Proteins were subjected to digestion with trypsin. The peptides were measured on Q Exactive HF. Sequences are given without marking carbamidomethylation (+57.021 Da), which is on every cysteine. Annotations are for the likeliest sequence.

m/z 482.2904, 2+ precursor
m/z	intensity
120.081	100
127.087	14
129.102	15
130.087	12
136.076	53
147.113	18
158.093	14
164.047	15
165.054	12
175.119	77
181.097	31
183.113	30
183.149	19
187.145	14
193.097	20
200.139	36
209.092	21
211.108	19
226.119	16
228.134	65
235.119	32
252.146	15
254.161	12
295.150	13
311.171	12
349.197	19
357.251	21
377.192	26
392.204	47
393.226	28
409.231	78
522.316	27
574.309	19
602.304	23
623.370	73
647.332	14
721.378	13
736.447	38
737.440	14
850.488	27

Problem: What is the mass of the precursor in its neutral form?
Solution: 962.566 Da, where the mass equals 2 times (m/z − 1.00728).

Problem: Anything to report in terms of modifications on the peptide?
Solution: None.

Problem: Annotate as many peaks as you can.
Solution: 158.09 [y1-NH3], 175.12 [y1], 200.14 [a2], 211.11 [b2-NH3], 228.13 [b2], 235.12 [PH internal], 295.15 [y2-NH3], 392.20 [y3-NH3], 409.23 [y3], 522.32 [y4], 736.45 [y6], 850.49 [y7]

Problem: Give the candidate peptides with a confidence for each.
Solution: INITLPHR, confident

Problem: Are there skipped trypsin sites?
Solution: No missed sites.

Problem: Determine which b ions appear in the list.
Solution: b2.

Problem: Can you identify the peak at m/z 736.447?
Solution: m/z 736.447 is assigned as y6, that is, the last 6 residues (ITLPHR), charge 1+.